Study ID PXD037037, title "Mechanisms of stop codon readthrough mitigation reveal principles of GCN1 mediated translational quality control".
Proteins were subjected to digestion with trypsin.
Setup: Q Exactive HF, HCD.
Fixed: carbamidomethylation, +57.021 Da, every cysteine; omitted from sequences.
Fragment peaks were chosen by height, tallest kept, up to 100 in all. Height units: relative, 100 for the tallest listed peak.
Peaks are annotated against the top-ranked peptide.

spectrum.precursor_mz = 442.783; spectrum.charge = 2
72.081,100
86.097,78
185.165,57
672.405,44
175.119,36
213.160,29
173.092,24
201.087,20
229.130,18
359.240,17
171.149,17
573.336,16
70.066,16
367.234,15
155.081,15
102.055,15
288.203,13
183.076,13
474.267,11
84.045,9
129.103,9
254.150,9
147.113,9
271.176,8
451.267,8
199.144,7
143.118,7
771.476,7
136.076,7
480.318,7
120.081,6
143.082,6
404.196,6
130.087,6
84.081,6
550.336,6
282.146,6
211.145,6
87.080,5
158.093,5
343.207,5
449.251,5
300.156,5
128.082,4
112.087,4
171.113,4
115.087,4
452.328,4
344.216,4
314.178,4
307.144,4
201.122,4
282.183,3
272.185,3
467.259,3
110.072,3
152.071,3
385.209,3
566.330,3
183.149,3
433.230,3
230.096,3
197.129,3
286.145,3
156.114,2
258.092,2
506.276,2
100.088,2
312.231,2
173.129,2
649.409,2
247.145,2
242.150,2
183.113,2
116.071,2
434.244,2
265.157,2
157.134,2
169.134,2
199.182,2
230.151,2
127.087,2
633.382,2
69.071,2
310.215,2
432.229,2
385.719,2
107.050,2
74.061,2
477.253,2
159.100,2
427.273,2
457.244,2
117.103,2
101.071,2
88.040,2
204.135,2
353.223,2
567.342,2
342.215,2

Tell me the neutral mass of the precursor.
In daltons, 883.551, from (m/z − 1.00728) × 2.

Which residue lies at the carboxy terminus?
R, that is, arginine.

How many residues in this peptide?
A total of 8 residues.

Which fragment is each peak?
| m/z | ion |
|---|---|
| 72.081 | Imm-V |
| 86.097 | Imm-L/I |
| 88.040 | Imm-D |
| 112.087 | Imm-R-17 |
| 158.093 | y1-17 |
| 171.149 | int VV-28 |
| 175.119 | y1 |
| 185.165 | a2 |
| 199.144 | int VV |
| 213.160 | b2 |
| 271.176 | y2-17 |
| 288.203 | y2 |
| 300.156 | int DAI |
| 312.231 | b3 |
| 342.215 | y3-17 |
| 359.240 | y3 |
| 385.209 | int VVDA |
| 457.244 | y4-17 |
| 474.267 | y4 |
| 573.336 | y5 |
| 672.405 | y6 |
| 771.476 | y7 |

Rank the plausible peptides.
1) IVVVDAIR (confidence 99%)

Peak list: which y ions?
y1, y2, y3, y4, y5, y6 and y7.

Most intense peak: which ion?
m/z 72.081: Imm-V, the immonium ion of valine.

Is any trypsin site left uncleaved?
There are none.